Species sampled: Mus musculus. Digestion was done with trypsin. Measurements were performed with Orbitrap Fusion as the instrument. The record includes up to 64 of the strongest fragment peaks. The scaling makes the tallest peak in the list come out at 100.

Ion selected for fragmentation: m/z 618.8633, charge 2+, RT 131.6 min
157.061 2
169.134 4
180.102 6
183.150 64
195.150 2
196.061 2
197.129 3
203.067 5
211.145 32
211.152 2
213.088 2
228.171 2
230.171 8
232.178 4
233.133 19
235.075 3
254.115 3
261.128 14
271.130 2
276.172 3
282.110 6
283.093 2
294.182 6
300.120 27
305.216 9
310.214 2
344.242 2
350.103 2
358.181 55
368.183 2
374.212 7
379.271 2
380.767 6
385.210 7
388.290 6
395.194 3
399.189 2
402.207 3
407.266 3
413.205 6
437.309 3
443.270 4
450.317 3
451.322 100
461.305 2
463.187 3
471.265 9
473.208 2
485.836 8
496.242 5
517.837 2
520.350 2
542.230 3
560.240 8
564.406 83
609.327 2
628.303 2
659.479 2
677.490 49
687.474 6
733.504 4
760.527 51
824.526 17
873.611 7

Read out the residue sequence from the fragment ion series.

Given a precursor m/z of 618.8633 and a charge of 2+, the neutral mass equals 1235.712 Da.

The y ladder begins at 19.018 (water plus a proton) and is read from the C-terminus:
y1 451.322: +432.304 = K(+304.21)
y2 564.406: +113.084 = L/I
y3 677.490: +113.084 = L/I
y4 824.526: +147.036 = M(+15.99)
Interval from the last y ion to the full peptide (MH+): 412.19 = residues not identified by this step

b series, N-terminal residue first, counted from a proton (1.007):
b2 203.067: +202.060 = tentatively A + M, or C + V, or D + S, order unknown
b3 300.120: +97.053 = P
b4 413.205: +113.085 = L/I
b5 560.240: +147.035 = M(+15.99)
What remains between the final b ion and the whole peptide (MH+, less water)? 658.47 = residues not identified by this step

The steps fix (202.060 Da)PLM[+15.9949]LLK[+304.2071], where a mass stands for residues that they leave open. L stands for leucine or isoleucine, which have the same mass.

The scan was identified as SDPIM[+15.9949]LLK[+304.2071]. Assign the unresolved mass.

SD weighs 202.059, for the gap of 202.060.
Calculated mass 1235.712 Da; observed 1235.712 Da.

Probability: 0.99
Ions assigned: 183.150 [internal PI-CO], 203.067 [b2], 211.145 [internal PI], 213.088 [internal DP], 233.133 [internal IM[+15.9949]-CO], 261.128 [internal IM[+15.9949]], 282.110 [b3-H2O], 300.120 [b3], 305.216 [cleaved tag], 358.181 [internal PIM[+15.9949]], 374.212 [internal IM[+15.9949]L], 385.210 [a4], 395.194 [b4-H2O], 413.205 [b4], 451.322 [y1], 471.265 [internal PIM[+15.9949]L], 473.208 [internal DPIM[+15.9949]], 485.836 [y6-CH4SO²⁺], 496.242 [b5-CH4SO], 517.837 [y6²⁺], 542.230 [b5-H2O], 560.240 [b5], 564.406 [y2], 609.327 [b6-CH4SO], 659.479 [y3-H2O], 677.490 [y3], 760.527 [y4-CH4SO], 824.526 [y4], 873.611 [y5-CH4SO]